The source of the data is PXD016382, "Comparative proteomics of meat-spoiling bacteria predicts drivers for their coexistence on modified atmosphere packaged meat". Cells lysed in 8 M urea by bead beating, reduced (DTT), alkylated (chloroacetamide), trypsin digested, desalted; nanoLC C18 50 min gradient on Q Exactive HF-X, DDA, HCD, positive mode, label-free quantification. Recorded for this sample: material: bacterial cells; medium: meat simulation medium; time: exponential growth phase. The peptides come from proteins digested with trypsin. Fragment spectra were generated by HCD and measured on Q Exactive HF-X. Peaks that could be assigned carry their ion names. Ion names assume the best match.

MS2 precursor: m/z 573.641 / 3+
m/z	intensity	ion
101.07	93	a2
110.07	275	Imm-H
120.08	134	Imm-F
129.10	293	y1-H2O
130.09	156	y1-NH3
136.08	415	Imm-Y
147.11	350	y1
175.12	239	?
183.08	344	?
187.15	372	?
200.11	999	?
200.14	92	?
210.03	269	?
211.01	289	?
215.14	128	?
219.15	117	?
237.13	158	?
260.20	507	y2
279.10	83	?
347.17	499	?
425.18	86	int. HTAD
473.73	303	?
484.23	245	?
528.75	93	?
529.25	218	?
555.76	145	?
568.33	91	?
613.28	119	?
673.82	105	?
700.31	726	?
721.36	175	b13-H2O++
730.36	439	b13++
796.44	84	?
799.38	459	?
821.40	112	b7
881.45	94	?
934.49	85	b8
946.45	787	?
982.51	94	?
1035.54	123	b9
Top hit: GAFRPEYLTHTADIK [90%]
Modifications: none
Formula: C78H119N21O23
Monoisotopic mass: 1717.8788 Da
Intensity explained: 31%
Bond coverage: 5 of 14
Neutral mass: 1717.901 Da